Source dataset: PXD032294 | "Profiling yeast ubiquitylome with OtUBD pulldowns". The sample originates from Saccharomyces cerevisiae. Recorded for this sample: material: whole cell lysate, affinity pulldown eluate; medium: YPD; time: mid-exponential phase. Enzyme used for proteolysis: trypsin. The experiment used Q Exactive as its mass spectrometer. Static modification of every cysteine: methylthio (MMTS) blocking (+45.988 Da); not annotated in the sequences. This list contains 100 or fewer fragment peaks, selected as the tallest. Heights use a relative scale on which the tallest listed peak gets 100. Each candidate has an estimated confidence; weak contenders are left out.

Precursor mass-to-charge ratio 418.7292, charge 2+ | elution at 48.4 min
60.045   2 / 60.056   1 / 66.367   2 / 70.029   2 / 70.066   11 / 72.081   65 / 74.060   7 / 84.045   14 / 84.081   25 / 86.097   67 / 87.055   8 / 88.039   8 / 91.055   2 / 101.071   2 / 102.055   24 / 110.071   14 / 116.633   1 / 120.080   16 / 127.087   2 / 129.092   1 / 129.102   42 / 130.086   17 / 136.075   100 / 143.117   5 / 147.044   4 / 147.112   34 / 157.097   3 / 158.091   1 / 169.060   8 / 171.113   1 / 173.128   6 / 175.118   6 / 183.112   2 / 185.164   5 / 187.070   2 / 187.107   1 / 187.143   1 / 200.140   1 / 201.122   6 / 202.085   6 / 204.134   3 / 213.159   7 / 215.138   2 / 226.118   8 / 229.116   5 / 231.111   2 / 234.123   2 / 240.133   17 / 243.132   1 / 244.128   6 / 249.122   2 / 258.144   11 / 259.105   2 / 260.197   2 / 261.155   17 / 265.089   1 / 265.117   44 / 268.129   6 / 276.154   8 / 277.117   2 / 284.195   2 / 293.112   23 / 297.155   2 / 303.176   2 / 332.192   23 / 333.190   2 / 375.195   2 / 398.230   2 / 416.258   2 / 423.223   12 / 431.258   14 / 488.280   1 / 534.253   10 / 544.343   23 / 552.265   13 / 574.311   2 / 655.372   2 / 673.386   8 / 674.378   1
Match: YELVANK
Reliability: 99%
Could also be: none
Modifications: none | Calculated mass: 835.4440 Da | Mass error: -0.1 ppm | Intensity explained: 71% | Protein: Ribosome-associated complex subunit SSZ1 (SSZ1, P38788) | Location: 301-307 | Order taken from the database: none
Fragment assignments: 147.112 is y1 | 261.155 is y2 | 332.192 is y3 | 431.258 is y4 | 544.343 is y5 | 673.386 is y6 | 293.112 is b2 | 129.102 is y1-H2O | 130.086 is y1-NH3 | 244.128 is y2-NH3 | 655.372 is y6-H2O | 265.117 is a2 | 143.117 is int. VA-CO | 171.113 is int. VA | 185.164 is int. LV-CO | 213.159 is int. LV | 215.138 is int. EL-CO | 243.132 is int. EL | 284.195 is int. LVA | 72.081 is V immonium | 84.045 is E-H2O immonium | 84.081 is K-NH3 immonium | 86.097 is L/I immonium | 87.055 is N immonium | 102.055 is E immonium | 136.075 is Y immonium